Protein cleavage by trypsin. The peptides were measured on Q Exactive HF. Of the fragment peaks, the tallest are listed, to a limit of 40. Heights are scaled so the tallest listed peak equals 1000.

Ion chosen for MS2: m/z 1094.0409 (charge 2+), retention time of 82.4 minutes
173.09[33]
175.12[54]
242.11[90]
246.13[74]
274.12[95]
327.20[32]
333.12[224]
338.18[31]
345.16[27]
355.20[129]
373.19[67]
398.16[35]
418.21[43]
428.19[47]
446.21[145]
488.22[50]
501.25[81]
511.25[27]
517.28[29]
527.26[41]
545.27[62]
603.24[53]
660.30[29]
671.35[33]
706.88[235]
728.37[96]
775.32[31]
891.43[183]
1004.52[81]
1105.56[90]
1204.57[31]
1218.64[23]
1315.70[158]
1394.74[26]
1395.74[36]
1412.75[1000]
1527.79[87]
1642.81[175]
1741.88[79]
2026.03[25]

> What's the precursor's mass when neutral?
It comes to 2186.067 Da, via (m/z − 1.00728) × 2.

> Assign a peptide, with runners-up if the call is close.
TAC[Carbamidomethyl]LVDDPPLTIYGGIYYR, almost certain, 99%

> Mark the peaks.
173.09 [b2]; 175.12 [y1]; 246.13 [C[Carbamidomethyl]L-CO internal]; 274.12 [C[Carbamidomethyl]L internal]; 333.12 [b3]; 338.18 [y2]; 373.19 [C[Carbamidomethyl]LV internal]; 418.21 [a4]; 428.19 [b4-H2O]; 446.21 [b4]; 488.22 [C[Carbamidomethyl]LVD internal]; 501.25 [y3]; 517.28 [a5]; 527.26 [b5-H2O]; 545.27 [b5]; 660.30 [b6]; 671.35 [y5]; 706.88 [y12²⁺]; 728.37 [y6]; 775.32 [b7]; 891.43 [y7]; 1004.52 [y8]; 1105.56 [y9]; 1315.70 [y11]; 1394.74 [y12-H2O]; 1395.74 [y12-H2O 13C]; 1412.75 [y12]; 1527.79 [y13]; 1642.81 [y14]; 1741.88 [y15]

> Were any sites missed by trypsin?
No missed sites.

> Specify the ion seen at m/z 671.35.
The signal at m/z 671.35 corresponds to y5, namely the last 5 residues (GIYYR), charge 1+.

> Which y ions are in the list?
y1, y2, y3, y5, y6, y7, y8, y9, y11, y12, y13, y14 and y15.